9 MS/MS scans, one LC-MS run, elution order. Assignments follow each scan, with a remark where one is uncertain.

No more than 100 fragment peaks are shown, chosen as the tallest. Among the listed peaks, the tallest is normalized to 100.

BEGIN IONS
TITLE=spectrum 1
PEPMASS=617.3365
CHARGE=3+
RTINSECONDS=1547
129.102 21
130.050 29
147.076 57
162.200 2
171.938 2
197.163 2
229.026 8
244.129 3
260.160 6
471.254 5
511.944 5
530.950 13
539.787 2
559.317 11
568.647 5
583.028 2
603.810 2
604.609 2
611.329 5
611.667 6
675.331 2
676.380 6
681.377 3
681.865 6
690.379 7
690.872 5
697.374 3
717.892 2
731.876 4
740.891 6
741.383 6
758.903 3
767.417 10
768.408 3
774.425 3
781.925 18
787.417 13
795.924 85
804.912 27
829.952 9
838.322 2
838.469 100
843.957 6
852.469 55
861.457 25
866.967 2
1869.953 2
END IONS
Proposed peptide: KLQSPSRARGPGGSPGGLQ
Match confidence: fairly high
Labelled peaks:
b17 2+	795.924
y1	147.076
b18 2+	852.469
y1-NH3	130.050
y17 2+	804.912
y18 2+	861.457
b17-NH3 2+	787.417
b16 2+	767.417
b14 2+	690.379
b18-NH3 2+	843.957
y16 2+	740.891
b14-NH3 2+	681.865
prec-NH3 3+	611.667
y2	260.160
prec-H2O 3+	611.329
y5	471.254
y16-H2O 2+	731.876
b14-H2O 2+	681.377
y15 2+	697.374
b16-NH3 2+	758.903

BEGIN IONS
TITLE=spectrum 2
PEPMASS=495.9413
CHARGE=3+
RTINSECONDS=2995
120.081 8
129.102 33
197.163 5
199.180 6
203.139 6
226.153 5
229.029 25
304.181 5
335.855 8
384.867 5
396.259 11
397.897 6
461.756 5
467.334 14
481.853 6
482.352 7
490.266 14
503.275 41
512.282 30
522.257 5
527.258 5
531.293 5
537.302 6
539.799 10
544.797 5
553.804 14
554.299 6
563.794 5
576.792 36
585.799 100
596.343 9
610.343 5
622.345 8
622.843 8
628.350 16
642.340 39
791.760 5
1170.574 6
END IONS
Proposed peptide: KPSERVPGATM(ox)LLA
Match confidence: fairly high
Labelled peaks:
b11 2+	585.799
b10-H2O 2+	503.275
b12 2+	642.340
b11-H2O 2+	576.792
b10 2+	512.282
prec-NH3 3+	490.266
b11	1170.574
y2	203.139
b9 2+	461.756
b2	226.153

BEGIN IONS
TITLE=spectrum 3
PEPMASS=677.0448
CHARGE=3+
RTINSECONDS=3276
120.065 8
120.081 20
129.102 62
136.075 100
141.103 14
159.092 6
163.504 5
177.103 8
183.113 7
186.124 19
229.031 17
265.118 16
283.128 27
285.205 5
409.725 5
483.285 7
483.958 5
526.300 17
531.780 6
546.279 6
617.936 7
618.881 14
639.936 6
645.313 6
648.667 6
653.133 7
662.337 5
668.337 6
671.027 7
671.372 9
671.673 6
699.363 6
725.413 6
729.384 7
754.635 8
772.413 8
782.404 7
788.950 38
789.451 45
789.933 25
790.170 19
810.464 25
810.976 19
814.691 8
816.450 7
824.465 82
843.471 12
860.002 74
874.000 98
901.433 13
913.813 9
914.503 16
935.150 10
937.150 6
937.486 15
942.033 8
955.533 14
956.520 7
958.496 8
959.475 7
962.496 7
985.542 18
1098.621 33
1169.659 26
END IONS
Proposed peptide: KRNELVIRVQPNEAVYT
Match confidence: fairly high
Labelled peaks:
imm Y	136.075
b15 2+	874.000
b14 2+	824.465
b13 2+ isotope	789.451
b13 2+	788.950
y2	283.128
y2-H2O	265.118
b10 2+	618.881
b16 2+	955.533
prec-NH3 3+	671.372
y1	120.065
b2	285.205

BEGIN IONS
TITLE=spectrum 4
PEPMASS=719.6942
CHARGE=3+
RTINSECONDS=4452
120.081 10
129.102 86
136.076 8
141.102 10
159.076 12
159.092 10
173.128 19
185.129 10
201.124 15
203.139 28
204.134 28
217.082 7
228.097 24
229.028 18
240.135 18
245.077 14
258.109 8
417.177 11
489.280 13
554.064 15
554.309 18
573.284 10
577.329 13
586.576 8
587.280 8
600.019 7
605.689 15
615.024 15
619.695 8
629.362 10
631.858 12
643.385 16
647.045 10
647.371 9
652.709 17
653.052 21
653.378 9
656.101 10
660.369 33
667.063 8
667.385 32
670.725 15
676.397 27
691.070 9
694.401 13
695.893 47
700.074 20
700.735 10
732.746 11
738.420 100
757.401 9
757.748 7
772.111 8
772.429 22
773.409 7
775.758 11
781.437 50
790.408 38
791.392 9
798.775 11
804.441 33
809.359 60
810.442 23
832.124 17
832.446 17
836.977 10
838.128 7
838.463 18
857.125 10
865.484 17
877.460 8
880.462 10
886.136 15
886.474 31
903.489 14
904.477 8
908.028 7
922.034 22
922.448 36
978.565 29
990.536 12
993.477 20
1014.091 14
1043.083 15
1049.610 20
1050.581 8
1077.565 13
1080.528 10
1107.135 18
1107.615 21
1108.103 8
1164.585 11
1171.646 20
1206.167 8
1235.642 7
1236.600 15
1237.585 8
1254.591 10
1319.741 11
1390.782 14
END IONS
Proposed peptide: KTFGC(cam)GSAIASSSLATEWVKG
Match confidence: fairly high
Labelled peaks:
b8	809.359
y7	790.408
b9	922.448
y8-NH3	886.474
y2	204.134
b10	993.477
y8	903.489
y4	489.280
y10	1077.565
y9	990.536
y11	1164.585
b13	1254.591
imm W	159.092
b11	1080.528
imm F	120.081
y16-H2O 2+	773.409
y12	1235.642

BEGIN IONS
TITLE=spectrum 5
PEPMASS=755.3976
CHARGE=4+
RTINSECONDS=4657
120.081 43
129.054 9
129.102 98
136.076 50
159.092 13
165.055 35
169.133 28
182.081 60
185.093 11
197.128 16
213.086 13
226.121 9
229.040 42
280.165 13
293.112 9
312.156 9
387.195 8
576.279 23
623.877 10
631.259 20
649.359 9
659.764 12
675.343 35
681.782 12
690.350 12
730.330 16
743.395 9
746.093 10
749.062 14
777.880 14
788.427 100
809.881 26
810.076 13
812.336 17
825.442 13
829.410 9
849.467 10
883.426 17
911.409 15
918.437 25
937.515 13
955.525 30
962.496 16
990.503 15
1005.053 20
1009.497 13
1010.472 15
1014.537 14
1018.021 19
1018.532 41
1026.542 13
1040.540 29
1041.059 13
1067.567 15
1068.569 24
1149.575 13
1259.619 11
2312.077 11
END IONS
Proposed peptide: KFGNEVIPVTVTVKGQPDVVVKEDEEY
Match confidence: fairly high
Labelled peaks:
b7	788.427
y1	182.081
imm Y	136.076
imm F	120.081
b6	675.343
b18 2+	955.525
int PV-CO	169.133
b10-NH3	1068.569
b5	576.279
b19 2+	1005.053
y18 2+	1018.021
y6	812.336
int PV	197.128
y8	1010.472
y7	911.409
y19 2+	1067.567
y18-NH3 2+	1009.497
int PD	213.086
int PD-CO	185.093
b16 2+	849.467
int PDV	312.156
y2-H2O	293.112
int QP	226.121

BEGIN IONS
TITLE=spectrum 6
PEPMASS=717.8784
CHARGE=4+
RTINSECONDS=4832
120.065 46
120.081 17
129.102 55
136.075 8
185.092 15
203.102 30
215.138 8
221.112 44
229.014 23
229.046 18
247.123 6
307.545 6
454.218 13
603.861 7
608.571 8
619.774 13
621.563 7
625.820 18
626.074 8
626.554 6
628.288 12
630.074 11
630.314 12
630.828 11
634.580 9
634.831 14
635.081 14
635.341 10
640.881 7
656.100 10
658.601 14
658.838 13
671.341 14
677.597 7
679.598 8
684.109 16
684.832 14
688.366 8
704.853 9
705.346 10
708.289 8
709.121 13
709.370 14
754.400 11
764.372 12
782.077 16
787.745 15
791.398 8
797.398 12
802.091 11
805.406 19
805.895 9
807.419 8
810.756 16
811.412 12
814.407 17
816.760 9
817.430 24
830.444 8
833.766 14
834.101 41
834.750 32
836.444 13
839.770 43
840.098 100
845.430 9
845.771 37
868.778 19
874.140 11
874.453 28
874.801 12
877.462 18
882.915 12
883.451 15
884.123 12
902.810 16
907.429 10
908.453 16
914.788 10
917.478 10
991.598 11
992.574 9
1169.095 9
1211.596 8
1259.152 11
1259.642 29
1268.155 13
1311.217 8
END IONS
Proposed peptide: KAGSRYEDFSNLGTTHLLRLTSSLTT
Match confidence: fairly high
Labelled peaks:
y1	120.065
y2	221.112
b23 3+	845.771
y2-H2O	203.102
b23-NH3 2+	1259.642
b3-H2O 2+	120.081
b21 3+	787.745
b12 2+	684.832
b23 2+	1268.155
b8 2+	454.218
b11-NH3 2+	619.774
b16 2+	882.915
b11 2+	628.288
b23-H2O 2+	1259.152
b8	907.429
b22 3+	816.760
imm Y	136.075

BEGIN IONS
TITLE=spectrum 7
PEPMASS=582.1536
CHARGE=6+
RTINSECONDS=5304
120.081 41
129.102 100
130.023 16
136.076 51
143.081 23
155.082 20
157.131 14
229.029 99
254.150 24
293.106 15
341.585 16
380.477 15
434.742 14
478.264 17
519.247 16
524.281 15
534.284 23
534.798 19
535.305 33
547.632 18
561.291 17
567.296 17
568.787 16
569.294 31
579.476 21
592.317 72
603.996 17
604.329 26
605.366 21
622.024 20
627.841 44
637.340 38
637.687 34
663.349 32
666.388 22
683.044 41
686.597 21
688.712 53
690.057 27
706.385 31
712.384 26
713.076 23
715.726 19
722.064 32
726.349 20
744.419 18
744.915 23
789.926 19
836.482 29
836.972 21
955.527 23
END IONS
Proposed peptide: KNSPLVSRLTLYDIAHTPGVAADLSHIETKAAV
Match confidence: fairly high
Labelled peaks:
y11 2+	592.317
b19 3+	688.712
imm Y	136.076
y12 2+	627.841
y13 2+	663.349
b15 2+	836.482
int PGV	254.150
y9	955.527
b13 2+ isotope	744.915
b11 2+	605.366
y16 2+	789.926
y10 2+	534.798
b13 2+	744.419
y9 2+	478.264
y8 2+	434.742

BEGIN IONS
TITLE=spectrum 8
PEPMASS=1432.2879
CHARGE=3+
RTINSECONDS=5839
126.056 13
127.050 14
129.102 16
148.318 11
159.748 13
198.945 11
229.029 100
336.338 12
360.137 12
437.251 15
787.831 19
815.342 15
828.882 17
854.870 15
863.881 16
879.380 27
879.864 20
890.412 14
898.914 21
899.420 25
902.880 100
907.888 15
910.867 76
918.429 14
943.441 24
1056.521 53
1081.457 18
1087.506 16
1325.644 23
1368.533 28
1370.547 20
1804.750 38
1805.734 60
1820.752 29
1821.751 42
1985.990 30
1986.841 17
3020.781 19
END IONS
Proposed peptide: KLGLGIDEDDPTADDTSAAVTEEM(ox)PPLEGDDDTSRMEEVD
Match confidence: low
Labelled peaks:
y16 2+	902.880
b10	1056.521
y16	1804.750
y12	1368.533
b18-NH3 2+	899.420
b19 2+	943.441
b13	1325.644
b18-H2O 2+	898.914
y9	1081.457
b16 2+	828.882
b17-NH3 2+	863.881
int TEE	360.137

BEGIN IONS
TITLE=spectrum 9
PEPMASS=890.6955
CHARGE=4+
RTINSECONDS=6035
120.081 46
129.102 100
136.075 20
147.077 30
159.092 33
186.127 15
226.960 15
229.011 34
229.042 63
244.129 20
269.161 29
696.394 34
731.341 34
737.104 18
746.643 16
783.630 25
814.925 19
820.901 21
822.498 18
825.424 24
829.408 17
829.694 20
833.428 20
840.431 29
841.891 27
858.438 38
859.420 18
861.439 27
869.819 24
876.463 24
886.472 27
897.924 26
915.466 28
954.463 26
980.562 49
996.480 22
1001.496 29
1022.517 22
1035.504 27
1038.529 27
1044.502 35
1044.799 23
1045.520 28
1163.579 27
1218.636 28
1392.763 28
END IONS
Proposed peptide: KDYEFMWNPHLGYILTC(cam)PSNLGTGLRAGVHI
Match confidence: fairly high
Labelled peaks:
y10	980.562
imm F	120.081
y14 2+	696.394
b11 2+	731.341
imm W	159.092
y2	269.161
b15 2+	954.463
b14 2+	897.924
b16-NH3 2+	996.480
imm Y	136.075
b2	244.129
y8	822.498

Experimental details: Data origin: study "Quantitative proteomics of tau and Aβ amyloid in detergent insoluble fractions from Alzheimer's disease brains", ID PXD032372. The origin of the sample is Homo sapiens. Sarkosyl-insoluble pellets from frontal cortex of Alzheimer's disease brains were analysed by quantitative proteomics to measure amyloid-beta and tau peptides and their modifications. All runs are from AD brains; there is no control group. Experimental condition: material: frontal cortex; clinical group: Alzheimer's disease. Protein digestion was performed with Lys-N. Fragment spectra were generated by HCD and measured on Orbitrap Eclipse.